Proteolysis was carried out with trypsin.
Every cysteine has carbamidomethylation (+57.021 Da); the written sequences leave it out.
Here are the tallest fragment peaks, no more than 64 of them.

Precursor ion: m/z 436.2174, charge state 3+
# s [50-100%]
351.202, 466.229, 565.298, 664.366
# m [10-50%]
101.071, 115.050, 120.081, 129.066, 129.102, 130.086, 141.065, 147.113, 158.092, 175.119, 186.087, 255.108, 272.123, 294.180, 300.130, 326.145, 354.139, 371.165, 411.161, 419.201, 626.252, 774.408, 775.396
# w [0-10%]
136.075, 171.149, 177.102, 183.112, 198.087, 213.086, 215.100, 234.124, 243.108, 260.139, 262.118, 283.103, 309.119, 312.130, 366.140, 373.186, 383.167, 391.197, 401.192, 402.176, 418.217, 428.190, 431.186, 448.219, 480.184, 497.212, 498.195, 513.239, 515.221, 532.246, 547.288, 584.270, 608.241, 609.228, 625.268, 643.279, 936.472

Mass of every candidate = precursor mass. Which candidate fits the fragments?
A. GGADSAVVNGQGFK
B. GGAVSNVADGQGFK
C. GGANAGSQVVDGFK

GGANAGSQVVDGFK, labeled C. Matched b and y ion counts: 5 for A, 5 for B and 14 for C.

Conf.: high
Ions assigned:
101.071,imm(Q)
115.050,b2
120.081,imm(F)
129.066,GA internal
129.102,y1-H2O
130.086,y1-NH3
147.113,y1
158.092,a3
186.087,b3
243.108,GAN internal
272.123,VDG internal
283.103,b4-NH3
294.180,y2
300.130,b4
351.202,y3
354.139,b5-NH3
371.165,b5
411.161,b6-NH3
428.190,b6
448.219,y4-H2O
466.229,y4
497.212,b7-H2O
498.195,b7-NH3
515.221,b7
547.288,y5-H2O
565.298,y5
625.268,b8-H2O
626.252,b8-NH3
643.279,b8
664.366,y6
774.408,y7-H2O
775.396,y7-NH3
936.472,y9